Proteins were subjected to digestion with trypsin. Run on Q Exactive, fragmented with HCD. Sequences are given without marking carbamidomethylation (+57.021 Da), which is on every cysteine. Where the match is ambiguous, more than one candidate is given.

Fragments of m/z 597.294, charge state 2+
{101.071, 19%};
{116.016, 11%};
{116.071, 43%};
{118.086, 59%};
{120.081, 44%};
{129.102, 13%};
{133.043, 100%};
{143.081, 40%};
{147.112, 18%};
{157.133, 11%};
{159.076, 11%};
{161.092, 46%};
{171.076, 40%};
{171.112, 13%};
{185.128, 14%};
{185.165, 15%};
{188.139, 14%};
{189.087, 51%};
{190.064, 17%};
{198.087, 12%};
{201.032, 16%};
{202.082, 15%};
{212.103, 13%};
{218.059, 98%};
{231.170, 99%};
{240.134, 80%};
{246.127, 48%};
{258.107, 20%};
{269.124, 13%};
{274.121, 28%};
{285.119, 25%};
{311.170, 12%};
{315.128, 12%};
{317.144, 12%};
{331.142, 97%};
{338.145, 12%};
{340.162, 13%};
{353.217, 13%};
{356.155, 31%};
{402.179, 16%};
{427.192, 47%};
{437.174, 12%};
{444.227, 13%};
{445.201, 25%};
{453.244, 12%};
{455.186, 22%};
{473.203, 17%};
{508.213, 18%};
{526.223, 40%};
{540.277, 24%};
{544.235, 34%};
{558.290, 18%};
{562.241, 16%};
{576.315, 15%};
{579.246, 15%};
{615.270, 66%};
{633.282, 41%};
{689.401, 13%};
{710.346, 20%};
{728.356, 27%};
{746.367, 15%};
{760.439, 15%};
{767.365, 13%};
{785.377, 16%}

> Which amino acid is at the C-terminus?
Valine, V.

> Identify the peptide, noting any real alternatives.
STSGGTAALGCLV (99%)

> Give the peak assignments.
y1+ at 118.086 | imm C(cam) at 133.043 | a2+ at 161.092 | b2-H2O+ at 171.076 | b2+ at 189.087 | int. SGG at 202.082 | y2+ at 231.170 | b3-H2O+ at 258.107 | b4-H2O+ at 315.128 | int. LGC at 331.142 | int. ALGC at 402.179 | int. LGCL at 444.227 | b6-H2O+ at 473.203 | b7-H2O+ at 544.235 | b7+ at 562.241 | b8-H2O+ at 615.270 | b8+ at 633.282 | b9-H2O+ at 728.356 | b9+ at 746.367 | b10-H2O+ at 785.377

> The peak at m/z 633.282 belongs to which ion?
m/z 633.282 corresponds to b8+, i.e. the first 8 residues (STSGGTAA), charge 1+.

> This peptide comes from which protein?
Immunoglobulin gamma-1 heavy chain (P0DOX5, Homo sapiens), residues 136 to 148 (other genes whose proteins hold it: 2).

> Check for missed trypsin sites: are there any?
None.